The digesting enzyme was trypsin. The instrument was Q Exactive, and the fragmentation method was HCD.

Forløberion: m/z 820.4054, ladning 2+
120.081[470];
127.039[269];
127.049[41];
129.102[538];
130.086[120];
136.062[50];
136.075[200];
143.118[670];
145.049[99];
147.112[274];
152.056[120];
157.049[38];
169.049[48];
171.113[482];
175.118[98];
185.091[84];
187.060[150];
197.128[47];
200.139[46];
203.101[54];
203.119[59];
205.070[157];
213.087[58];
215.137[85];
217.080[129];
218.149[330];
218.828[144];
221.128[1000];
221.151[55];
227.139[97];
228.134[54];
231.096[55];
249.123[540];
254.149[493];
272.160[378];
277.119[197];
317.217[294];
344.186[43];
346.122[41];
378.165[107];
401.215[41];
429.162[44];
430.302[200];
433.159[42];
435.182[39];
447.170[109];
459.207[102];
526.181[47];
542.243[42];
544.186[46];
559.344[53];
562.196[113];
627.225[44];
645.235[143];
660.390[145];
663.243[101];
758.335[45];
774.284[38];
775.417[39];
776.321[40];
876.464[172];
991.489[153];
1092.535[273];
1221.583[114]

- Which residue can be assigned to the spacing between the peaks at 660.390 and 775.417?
  The residue mass of aspartate (D) is 115.027, which matches the gap of 115.027.

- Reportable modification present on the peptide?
  None.

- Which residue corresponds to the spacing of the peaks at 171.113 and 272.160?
  A residue mass of 101.048, that of threonine (T), matches the observed gap of 101.047.

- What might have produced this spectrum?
  GITFETDTDTEIVAK - secure, 99%

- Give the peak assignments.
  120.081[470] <imm F>;
127.039[269] <unknown>;
127.049[41] <unknown>;
129.102[538] <y1-18>;
130.086[120] <y1-17>;
136.062[50] <unknown>;
136.075[200] <unknown>;
143.118[670] <a2>;
145.049[99] <unknown>;
147.112[274] <y1>;
152.056[120] <unknown>;
157.049[38] <unknown>;
169.049[48] <unknown>;
171.113[482] <b2>;
175.118[98] <unknown>;
185.091[84] <unknown>;
187.060[150] <unknown>;
197.128[47] <int. IT-18>;
200.139[46] <y2-18>;
203.101[54] <int. ET-28>;
203.119[59] <unknown>;
205.070[157] <unknown>;
213.087[58] <int. ET-18>;
215.137[85] <int. IT>;
217.080[129] <int. TD>;
218.149[330] <y2>;
218.828[144] <unknown>;
221.128[1000] <int. TF-28>;
221.151[55] <unknown>;
227.139[97] <unknown>;
228.134[54] <unknown>;
231.096[55] <int. ET>;
249.123[540] <int. TF>;
254.149[493] <b3-18>;
272.160[378] <b3>;
277.119[197] <int. FE>;
317.217[294] <y3>;
344.186[43] <unknown>;
346.122[41] <int. ETD>;
378.165[107] <int. TFE>;
401.215[41] <b4-18>;
429.162[44] <unknown>;
430.302[200] <y4>;
433.159[42] <int. TDTD>;
435.182[39] <unknown>;
447.170[109] <int. ETDT>;
459.207[102] <int. DTEI>;
526.181[47] <unknown>;
542.243[42] <unknown>;
544.186[46] <unknown>;
559.344[53] <y5>;
562.196[113] <unknown>;
627.225[44] <unknown>;
645.235[143] <unknown>;
660.390[145] <y6>;
663.243[101] <unknown>;
758.335[45] <unknown>;
774.284[38] <unknown>;
775.417[39] <y7>;
776.321[40] <unknown>;
876.464[172] <y8>;
991.489[153] <y9>;
1092.535[273] <y10>;
1221.583[114] <y11>

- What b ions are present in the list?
  b2 and b3.

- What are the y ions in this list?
  y1, y2, y3, y4, y5, y6, y7, y8, y9, y10 and y11.

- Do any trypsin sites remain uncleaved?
  Missed sites: 0.

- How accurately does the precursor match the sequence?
  The mass error is -1.6 ppm, as the calculated m/z is 820.4067.